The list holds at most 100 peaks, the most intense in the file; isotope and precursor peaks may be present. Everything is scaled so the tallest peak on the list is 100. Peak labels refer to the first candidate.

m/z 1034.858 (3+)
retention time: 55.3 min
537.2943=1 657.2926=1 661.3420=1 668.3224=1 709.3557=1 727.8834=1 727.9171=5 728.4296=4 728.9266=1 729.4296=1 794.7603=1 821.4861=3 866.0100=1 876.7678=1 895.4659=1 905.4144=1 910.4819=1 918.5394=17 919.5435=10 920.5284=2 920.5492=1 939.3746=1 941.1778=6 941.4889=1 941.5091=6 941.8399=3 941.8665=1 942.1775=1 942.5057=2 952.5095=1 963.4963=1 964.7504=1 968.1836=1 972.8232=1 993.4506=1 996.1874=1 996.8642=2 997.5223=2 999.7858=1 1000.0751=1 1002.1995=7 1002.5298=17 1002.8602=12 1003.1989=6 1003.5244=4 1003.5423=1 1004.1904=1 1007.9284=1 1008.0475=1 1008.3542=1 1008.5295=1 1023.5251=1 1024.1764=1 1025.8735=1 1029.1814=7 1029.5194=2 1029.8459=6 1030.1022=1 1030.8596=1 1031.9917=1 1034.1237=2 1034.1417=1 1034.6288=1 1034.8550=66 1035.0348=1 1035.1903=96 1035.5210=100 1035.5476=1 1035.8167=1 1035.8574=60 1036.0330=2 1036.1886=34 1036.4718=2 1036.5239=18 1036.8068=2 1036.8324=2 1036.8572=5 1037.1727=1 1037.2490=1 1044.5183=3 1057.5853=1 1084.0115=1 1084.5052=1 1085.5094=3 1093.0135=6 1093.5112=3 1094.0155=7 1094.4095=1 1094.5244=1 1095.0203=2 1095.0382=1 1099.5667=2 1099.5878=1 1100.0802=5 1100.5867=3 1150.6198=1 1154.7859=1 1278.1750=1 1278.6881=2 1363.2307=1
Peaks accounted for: 1035.52 = p^3+2i; 1035.19 = p^3+i; 1034.86 = p^3; 1035.86 = p^3+3i; 1002.53 = p-H3PO4^3+i; 918.54 = y10; 1002.86 = p-H3PO4^3+2i; 919.54 = y10+i; 1094.02 = b22^2+2i; 1002.20 = p-H3PO4^3; 1029.18 = p-NH3^3; 1093.01 = b22^2; 941.18 = y30^3; 1003.20 = p-H3PO4^3+3i; 941.51 = y30^3+i; 727.92 = y16^2; 1093.51 = b22^2+i; 941.84 = y30^3+2i; 821.49 = y9; 1036.47 = b21^2; 1029.52 = p-NH3^3+i; 1084.01 = b22-H2O^2; 1084.51 = b22-H2O^2+i; 942.18 = y30^3+3i; 657.29 = internal PHGPHM; 920.55 = y10+2i; 1099.59 = y23^2; 910.48 = y19^2; 1094.52 = b22^2+3i; 905.41 = b9
Candidate: NS[Phospho]PGLGSLVSPHGPHMPPAASIPPPPGLGGVK
Reliability: more likely than not
Alternative assignments: NSPGLGS[Phospho]LVSPHGPHMPPAASIPPPPGLGGVK [less likely]
Localization is not certain.
From protein: RING finger protein 214 (RNF214, Q8ND24) | Precursor neutral mass: 3101.552 Da

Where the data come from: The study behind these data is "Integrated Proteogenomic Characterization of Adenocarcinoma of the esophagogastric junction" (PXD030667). Sample origin: Homo sapiens. Peptides were generated by digestion with trypsin. Acquisition instrument: autoflex.